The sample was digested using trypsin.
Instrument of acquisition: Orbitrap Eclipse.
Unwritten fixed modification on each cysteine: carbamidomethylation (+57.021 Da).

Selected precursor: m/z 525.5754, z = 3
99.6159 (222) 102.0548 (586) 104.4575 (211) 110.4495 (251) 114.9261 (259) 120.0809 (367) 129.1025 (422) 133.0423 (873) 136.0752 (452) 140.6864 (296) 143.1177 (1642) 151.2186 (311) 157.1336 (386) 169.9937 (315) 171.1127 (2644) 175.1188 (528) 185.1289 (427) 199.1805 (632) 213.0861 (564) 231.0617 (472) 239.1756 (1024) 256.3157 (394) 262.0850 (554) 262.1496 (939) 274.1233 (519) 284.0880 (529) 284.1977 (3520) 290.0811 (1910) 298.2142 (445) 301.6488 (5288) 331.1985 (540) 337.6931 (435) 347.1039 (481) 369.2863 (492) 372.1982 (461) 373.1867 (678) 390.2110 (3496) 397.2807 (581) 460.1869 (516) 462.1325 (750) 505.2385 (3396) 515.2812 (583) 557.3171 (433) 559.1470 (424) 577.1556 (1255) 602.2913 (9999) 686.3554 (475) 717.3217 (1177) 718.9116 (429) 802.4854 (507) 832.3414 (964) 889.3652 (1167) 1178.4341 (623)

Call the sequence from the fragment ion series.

With a charge of 3+, the precursor at m/z 525.5754 amounts to 1573.704 Da as a neutral molecule.

Start at 19.018 (water plus a proton) and follow the y series from the C-terminus:
y1 175.1188: +156.1010 = R
y2 262.1496: +87.0308 = S
y3 390.2110: +128.0614 = Q
y4 505.2385: +115.0275 = D
y5 602.2913: +97.0528 = P
y6 717.3217: +115.0304 = D
y7 832.3414: +115.0197 = D
y8 889.3652: +57.0238 = G
y10 1178.4341: +289.0689 = a gap (could be C(+57.02) + E, in either order)
From: last y ion; to: whole peptide (MH+); difference: 396.28 = an unread stretch

In the b series, reading runs from the N-terminus and begins at a proton (1.007):
b2 171.1127: +170.1054 = a gap (could be A + V, or G + L/I, in either order)
b3 284.1977: +113.0850 = L/I
b4 397.2807: +113.0830 = L/I
b5 557.3171: +160.0364 = C(+57.02)
b6 686.3554: +129.0383 = E

Together the steps give <170.1054>LLCEGDDPDQSR, with each open stretch written as its mass. Any L could be I.

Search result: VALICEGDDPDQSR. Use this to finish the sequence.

- VA: calculated 170.106, observed 170.1054
The whole peptide comes to 1573.704 Da, against 1573.704 measured.

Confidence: secure, 99%
Ion assignments: immonium E at 102.05, immonium C(cam) at 133.04, a2+ at 143.12, internal AL-CO at 157.13, b2+ at 171.11, y1+ at 175.12, internal AL at 185.13, internal DP at 213.09, internal DD at 231.06, internal CE-CO at 262.09, y2+ at 262.15, internal IC at 274.12, b3+ at 284.20, internal CE at 290.08, internal ALI at 298.21, y5++ at 301.65, internal CEG at 347.10, a4+ at 369.29, y3-H2O+ at 372.20, y3-NH3+ at 373.19, y3+ at 390.21, b4+ at 397.28, internal ICEG at 460.19, internal CEGD at 462.13, y4+ at 505.24, b5+ at 557.32, y5+ at 602.29, b6+ at 686.36, y6+ at 717.32, y7+ at 832.34, y8+ at 889.37, y10+ at 1178.43